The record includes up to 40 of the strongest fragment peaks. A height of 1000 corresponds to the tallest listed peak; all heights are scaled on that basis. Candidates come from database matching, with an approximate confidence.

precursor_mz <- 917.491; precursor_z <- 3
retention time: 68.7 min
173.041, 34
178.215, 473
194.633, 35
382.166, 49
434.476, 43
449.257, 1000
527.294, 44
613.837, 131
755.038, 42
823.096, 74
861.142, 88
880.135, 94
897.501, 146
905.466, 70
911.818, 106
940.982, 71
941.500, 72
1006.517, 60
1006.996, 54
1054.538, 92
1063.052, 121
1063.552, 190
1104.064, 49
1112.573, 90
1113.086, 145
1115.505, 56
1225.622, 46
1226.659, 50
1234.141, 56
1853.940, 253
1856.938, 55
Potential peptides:
#1 GNIK[+114.0429]VLMATNRPDTLDPALMRPGR (confidence 90%)
Formula: C116H200N38O35S2; Calculated monoisotopic mass: 2749.4480 Da; Explained intensity: 65%; Backbone bonds with an ion: 7 of 23; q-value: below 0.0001; Taxon: Homo sapiens; Residues whose order the peaks leave open: G1-K4, T9-D13, T14-D16, P17-R24
Peak identities:
- y8(2+), 449.257
- b16, 1853.940
- y19(2+) iso1, 1063.552
- y8, 897.501
- y11(2+), 613.837
- y19(2+), 1063.052
- precursor-NH3(3+), 911.818
- y19-NH3(2+), 1054.538
- y20(2+), 1112.573
- b8, 941.500
- y17(2+), 940.982
- y16(2+), 905.466
- y18(2+), 1006.517
- y11, 1226.659
- y20-NH3(2+), 1104.064
- b4, 527.294

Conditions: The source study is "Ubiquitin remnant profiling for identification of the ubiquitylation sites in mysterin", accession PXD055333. The sample was taken from Homo sapiens. Sample details: strain: HEK293T; material: cells; genotype: mysterin RZ finger mutant (H4509A) overexpression; extract: K-ε-GG ubiquitin remnant peptide enrichment. Protein digestion was performed with trypsin. Instrument: Orbitrap Fusion Lumos (fragmentation by HCD).